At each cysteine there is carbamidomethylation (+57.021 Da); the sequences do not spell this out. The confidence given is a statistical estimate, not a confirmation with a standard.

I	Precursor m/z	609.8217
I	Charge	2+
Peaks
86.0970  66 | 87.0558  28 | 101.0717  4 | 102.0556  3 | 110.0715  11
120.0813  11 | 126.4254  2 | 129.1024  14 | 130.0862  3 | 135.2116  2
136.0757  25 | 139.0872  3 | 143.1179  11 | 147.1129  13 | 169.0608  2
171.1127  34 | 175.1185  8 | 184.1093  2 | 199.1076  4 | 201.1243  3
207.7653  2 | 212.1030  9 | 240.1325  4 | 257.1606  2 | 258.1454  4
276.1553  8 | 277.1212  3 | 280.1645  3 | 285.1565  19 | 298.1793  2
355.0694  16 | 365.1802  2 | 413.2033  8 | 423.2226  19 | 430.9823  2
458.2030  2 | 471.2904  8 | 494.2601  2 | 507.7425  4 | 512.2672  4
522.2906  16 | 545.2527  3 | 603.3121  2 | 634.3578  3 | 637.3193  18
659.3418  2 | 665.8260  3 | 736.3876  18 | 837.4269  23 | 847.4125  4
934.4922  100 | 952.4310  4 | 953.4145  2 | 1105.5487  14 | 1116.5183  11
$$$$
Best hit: LGNPTVDVFEK
Chance of being right: 0.99
Not ruled out: none
Mods: none | Share of listed intensity explained: 76% | Backbone bonds with an ion: 10 of 10 | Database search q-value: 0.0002 | Species: Verticillium dahliae
Ion assignments: y8+ = 934.4922, immonium L/I = 86.0970, b2+ = 171.1127, immonium N = 87.0558, y7+ = 837.4269, b3+ = 285.1565, y3+ = 423.2226, y5+ = 637.3193, y6+ = 736.3876, y4+ = 522.2906, y1-H2O+ = 129.1024, y10+ = 1105.5487, y1+ = 147.1129, immonium F = 120.0813, a2+ = 143.1179, internal NP = 212.1030, internal PTVD = 413.2033, y2+ = 276.1553, y2-H2O+ = 258.1454, internal PT = 199.1076, immonium E = 102.0556, y1-NH3+ = 130.0862, internal TV = 201.1243, internal NP-CO = 184.1093, internal PTVDVF = 659.3418, b4-NH3+ = 365.1802, a3+ = 257.1606

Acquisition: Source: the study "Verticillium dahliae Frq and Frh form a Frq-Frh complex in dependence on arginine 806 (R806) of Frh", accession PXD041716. The sample was taken from Verticillium dahliae JR2. Conditions of this sample: strain: JR2; material: mycelium; medium: simulated xylem medium; time: 2 days; extract: GFP pull-down eluate. The digest was prepared with trypsin. Instrument of acquisition: Q Exactive HF. Fragment m/z values are singly charged equivalents where a charge could be assigned, and as recorded otherwise.